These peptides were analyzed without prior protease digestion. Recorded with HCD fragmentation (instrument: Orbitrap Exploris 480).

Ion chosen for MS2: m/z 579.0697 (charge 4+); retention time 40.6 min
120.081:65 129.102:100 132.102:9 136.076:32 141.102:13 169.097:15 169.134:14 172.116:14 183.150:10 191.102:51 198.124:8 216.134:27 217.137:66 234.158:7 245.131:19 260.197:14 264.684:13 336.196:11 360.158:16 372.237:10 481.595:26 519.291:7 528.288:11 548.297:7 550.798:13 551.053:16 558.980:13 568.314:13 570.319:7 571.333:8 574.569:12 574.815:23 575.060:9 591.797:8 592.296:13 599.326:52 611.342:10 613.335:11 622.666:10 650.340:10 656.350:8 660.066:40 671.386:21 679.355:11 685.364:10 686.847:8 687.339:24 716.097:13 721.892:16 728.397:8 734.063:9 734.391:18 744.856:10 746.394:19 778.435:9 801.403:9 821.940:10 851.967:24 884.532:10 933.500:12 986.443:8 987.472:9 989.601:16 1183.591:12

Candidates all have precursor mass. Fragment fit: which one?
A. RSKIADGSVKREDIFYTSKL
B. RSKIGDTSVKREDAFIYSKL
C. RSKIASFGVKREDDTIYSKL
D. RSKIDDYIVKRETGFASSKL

Answer: A
Matches among the b and y ions: 19 for A, 7 for B, 5 for C and 6 for D.

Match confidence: 99%
Fragment assignments:
- imm F, 120.081
- y1, 132.102
- imm Y, 136.076
- b4-H2O++, 234.158
- y2, 260.197
- b6++, 336.196
- b3, 372.237
- b13+++, 481.595
- b14+++, 519.291
- y14+++, 548.297
- b15+++, 568.314
- prec-H2O++++, 574.569
- prec-NH3++++, 574.815
- y5, 611.342
- b16+++, 622.666
- b17+++, 656.350
- b6, 671.386
- b18+++, 685.364
- b13++, 721.892
- b7, 728.397
- b14++, 778.435
- y14++, 821.940
- b15++, 851.967
- b16++, 933.500